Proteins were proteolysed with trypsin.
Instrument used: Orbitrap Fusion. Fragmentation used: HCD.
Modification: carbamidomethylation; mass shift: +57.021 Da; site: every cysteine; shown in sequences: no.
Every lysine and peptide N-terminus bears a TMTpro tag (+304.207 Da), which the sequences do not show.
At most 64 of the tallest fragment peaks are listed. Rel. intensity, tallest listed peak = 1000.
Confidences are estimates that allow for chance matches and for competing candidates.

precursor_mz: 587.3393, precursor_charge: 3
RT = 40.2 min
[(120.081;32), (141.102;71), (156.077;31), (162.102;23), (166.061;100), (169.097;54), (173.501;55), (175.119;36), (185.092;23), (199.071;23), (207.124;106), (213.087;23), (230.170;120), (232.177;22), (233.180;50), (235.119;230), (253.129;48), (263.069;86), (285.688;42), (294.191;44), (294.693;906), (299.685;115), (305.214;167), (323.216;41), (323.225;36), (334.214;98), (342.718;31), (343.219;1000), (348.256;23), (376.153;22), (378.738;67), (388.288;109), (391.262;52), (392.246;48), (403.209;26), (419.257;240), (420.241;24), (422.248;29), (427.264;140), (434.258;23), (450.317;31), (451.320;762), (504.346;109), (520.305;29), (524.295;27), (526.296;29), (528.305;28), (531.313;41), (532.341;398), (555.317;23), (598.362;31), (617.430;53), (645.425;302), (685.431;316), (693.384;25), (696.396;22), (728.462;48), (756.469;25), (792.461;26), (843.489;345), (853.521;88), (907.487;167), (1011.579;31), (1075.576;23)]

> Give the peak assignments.
451.320: y1 +K
294.693: y2^2 +H
685.431: y3 +P
343.219: y3^2
756.469: y4 +A
378.738: y4^2
853.521: y5 +P
427.264: y5^2
419.257: b1 +N
532.341: b2 +L
645.425: b3 +L
792.461: b4 +M(+15.99)
907.487: b5 +D
1075.576: b7 +PA
728.462: b4-CH4SO
843.489: b5-CH4SO
1011.579: b7-CH4SO
391.262: a1
504.346: a2
617.430: a3
141.102: PA-CO internal
169.097: PA internal
185.092: DP-CO internal
207.124: PH-CO internal
213.087: DP internal
235.119: PH internal
263.069: M(+15.99)D internal
376.153: LM(+15.99)D internal
403.209: PAPH internal
305.214: whole tag

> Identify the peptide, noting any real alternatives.
NLLM(+15.99)DPAPHK
Est. probability: 99%

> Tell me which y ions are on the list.
y1, y2, y3, y4 and y5.

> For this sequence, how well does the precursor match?
Since the calculated m/z is 587.3389, the error works out to +0.7 ppm.

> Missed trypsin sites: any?
Missed cleavages: none.

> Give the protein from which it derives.
Microtubule-associated protein 1S (Map1s, P0C5W1), residues 107 to 116.